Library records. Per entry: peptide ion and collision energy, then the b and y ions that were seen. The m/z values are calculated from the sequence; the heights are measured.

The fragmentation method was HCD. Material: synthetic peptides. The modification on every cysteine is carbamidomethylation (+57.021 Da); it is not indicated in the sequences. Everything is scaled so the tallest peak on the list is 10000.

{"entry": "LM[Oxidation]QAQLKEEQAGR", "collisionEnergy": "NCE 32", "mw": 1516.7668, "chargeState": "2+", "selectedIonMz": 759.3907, "productMz": [175.1190, 232.1404, 261.1267, 303.1775, 389.1853, 431.2361, 460.2224, 560.2787, 565.3016, 588.2810, 629.3309, 689.3213, 701.3651, 702.8486, 817.4163, 930.5003, 1058.5588, 1129.5961, 1257.6545], "I": [668, 1494, 3354, 800, 2812, 2101, 2002, 2754, 2605, 690, 5342, 6475, 882, 3293, 10000, 9170, 6812, 6641, 5830], "assignment": ["y1+", "y2+", "b2+", "y3+", "b3+", "y4+", "b4+", "y5+", "y10++", "b5+", "y11++", "y6+", "b6+", "y12++", "y7+", "y8+", "y9+", "y10+", "y11+"]}

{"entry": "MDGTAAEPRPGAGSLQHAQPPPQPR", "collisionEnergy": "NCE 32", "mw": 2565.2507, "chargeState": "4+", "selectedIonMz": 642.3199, "productMz": [175.1190, 247.0747, 272.1717, 297.6715, 304.0962, 346.1979, 405.1439, 497.2831, 514.2708, 514.2752, 578.3045, 594.3358, 631.0063, 674.0206, 691.3886, 697.6996, 721.3787, 755.0612, 774.0684, 812.4106, 819.4471, 890.4843, 946.0059, 1027.5432, 1081.5643, 1155.6018], "I": [268, 2262, 548, 391, 663, 1027, 178, 461, 1320, 1320, 131, 1332, 2216, 446, 10000, 1650, 2319, 422, 2676, 2179, 2406, 2355, 494, 601, 171, 136], "assignment": ["y1+", "b2+", "y2+", "y5++", "b3+", "y6++", "b4+", "y4+", "y15+++", "y9++", "y10++", "y5+", "y18+++", "y19+++", "y6+", "y20+++", "y21+++", "y22+++", "y23+++", "y24+++", "y7+", "y8+", "y18++", "y9+", "y21++", "y10+"]}

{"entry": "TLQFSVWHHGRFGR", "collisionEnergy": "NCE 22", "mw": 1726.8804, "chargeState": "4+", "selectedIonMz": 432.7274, "productMz": [175.1190, 215.1390, 296.6693, 343.1976, 351.5144, 365.1988, 384.5372, 413.5479, 433.7282, 462.5706, 499.5897, 500.2560, 505.2568, 526.7679, 542.9515, 576.3021, 577.2980, 619.8181, 693.3524], "I": [100, 1241, 79, 67, 150, 327, 150, 328, 724, 1970, 10000, 2058, 2666, 1011, 635, 364, 53, 1196, 605], "assignment": ["y1+", "b2+", "y5++", "b3+", "y8+++", "y6++", "y9+++", "y10+++", "y7++", "y11+++", "b12+++", "b8++", "y12+++", "y8++", "y13+++", "y9++", "b5+", "y10++", "y11++"]}

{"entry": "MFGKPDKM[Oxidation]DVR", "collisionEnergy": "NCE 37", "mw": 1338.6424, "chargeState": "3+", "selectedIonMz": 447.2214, "productMz": [175.1190, 195.1108, 274.1874, 279.1162, 332.6760, 389.2143, 390.1895, 438.7158, 502.7633, 531.2740, 536.2497, 604.8082, 664.3447, 779.3716, 876.4244], "I": [3835, 123, 10000, 126, 234, 497, 78, 1632, 119, 422, 405, 213, 823, 500, 1842], "assignment": ["y1+", "y3++", "y2+", "b2+", "y5++", "y3+", "y6++", "y7++", "y8++", "y9++", "y4+", "y10++", "y5+", "y6+", "y7+"]}